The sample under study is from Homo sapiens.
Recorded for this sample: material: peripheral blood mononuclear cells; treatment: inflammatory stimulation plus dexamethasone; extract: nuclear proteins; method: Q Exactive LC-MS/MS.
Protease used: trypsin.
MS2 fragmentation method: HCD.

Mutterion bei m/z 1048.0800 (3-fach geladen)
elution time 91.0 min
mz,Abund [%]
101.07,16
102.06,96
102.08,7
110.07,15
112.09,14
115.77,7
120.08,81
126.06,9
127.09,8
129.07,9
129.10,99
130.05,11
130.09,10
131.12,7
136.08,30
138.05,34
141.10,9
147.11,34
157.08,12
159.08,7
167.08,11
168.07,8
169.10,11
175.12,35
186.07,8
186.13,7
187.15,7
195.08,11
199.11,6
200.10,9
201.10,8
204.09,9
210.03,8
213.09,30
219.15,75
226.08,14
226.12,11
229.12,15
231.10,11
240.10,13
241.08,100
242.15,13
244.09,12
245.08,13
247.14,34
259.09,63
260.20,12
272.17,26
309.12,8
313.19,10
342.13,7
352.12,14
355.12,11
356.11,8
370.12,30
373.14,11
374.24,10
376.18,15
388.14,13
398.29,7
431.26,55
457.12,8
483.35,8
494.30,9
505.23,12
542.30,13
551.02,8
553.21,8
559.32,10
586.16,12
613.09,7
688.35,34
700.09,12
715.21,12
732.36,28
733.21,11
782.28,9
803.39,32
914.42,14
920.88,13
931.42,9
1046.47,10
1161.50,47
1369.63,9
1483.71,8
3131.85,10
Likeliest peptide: FVEEEDDDEEEEEENLDDQDEQGNLK picked at isotope +1
Confidence: 0.65
Alternatives: FVEEEDDDEEEEEEN[+0.9840]LDDQDEQGNLK (confidence 0.25)
A deamidated peptide is hard to tell from a heavier isotope of the unmodified one.
From protein: Transcription elongation factor SPT6 (SUPT6H, Q7KZ85)
Protein positions: 30-55
Protein's organism: Homo sapiens
Observed mass: 3141.218 Da (M+1 peak)
Annotated peaks under the best match: 147.11: y1; 260.20: y2; 374.24: y3; 431.26: y4; 559.32: y5; 688.35: y6; 803.39: y7; 1046.47: y9; 1161.50: y10; 247.14: b2; 376.18: b3; 505.23: b4; 129.10: y1-H2O; 130.09: y1-NH3; 542.30: y5-NH3; 914.42: y8-NH3; 219.15: a2; 355.12: int. EEN-H2O; 373.14: int. EEN; 101.07: imm Q; 102.06: imm E; 120.08: imm F